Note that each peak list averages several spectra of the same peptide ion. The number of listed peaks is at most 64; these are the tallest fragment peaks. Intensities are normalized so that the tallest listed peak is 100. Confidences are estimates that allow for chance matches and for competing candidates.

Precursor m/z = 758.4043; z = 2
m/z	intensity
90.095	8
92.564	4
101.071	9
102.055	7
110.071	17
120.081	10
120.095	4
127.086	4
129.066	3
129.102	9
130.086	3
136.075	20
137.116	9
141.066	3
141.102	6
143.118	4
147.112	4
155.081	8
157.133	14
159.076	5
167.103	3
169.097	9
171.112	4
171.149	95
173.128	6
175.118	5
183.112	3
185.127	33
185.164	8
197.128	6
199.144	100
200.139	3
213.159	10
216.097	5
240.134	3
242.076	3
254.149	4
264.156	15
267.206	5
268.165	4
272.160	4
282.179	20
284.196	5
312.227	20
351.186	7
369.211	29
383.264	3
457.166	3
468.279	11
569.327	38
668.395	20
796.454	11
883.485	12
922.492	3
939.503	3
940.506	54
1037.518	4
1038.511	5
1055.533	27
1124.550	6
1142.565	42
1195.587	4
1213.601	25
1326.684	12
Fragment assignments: [(171.15, "a2"), (175.12, "y1"), (199.14, "b2"), (254.15, "LAS-H2O internal"), (272.16, "LAS internal"), (284.20, "VLA internal"), (312.23, "b3"), (383.26, "b4"), (939.50, "b10-H2O")]
Putative peptide: VVLASN(deam)GSQ(deam)VTVSPR (0.45); else VVLASN(deam)GSQVTVSPR(cit) (0.40)
Taxon: Escherichia coli

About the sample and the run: Sampled organism(s): Escherichia coli. The experiment used HCD for fragmentation.